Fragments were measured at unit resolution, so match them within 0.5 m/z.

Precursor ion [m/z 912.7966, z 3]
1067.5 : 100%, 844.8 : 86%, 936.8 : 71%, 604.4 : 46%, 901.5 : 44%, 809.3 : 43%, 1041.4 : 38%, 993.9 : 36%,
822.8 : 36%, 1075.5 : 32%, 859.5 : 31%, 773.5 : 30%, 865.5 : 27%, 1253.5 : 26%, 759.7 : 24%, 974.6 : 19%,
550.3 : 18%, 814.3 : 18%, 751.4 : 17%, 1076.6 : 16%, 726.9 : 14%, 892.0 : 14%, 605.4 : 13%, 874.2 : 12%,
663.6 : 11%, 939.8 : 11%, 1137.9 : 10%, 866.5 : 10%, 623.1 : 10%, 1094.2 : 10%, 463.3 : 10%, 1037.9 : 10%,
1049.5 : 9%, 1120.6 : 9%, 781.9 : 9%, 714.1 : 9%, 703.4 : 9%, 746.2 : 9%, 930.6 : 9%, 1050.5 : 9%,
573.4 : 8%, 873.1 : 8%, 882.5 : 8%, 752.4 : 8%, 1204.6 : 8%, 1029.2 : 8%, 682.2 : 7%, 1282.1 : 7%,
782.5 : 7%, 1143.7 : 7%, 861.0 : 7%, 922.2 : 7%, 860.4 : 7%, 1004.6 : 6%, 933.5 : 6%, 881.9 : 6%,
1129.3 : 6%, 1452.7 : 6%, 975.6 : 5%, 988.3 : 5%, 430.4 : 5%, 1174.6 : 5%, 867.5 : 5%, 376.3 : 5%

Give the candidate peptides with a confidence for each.
1. [+229.1629]-YDTHEQAAVC[+57.0215]IVALANFPFQGR	high, 99%

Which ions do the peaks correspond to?
  376.3 y6++
  573.4 b8++
  604.4 y5
  605.4 y5 13C
  623.1 b9++
  746.2 b4
  751.4 y6
  752.4 y6 13C
  759.7 b11++
  809.3 b12++
  844.8 b13++
  865.5 y7
  866.5 y7 13C
  892.0 b14-H2O++
  936.8 b15++
  993.9 b16++
  1049.5 y9
  1067.5 b17++
  1120.6 y10
  1253.5 b20++
  1282.1 b21++

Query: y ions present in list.
y5, y6, y7, y9 and y10.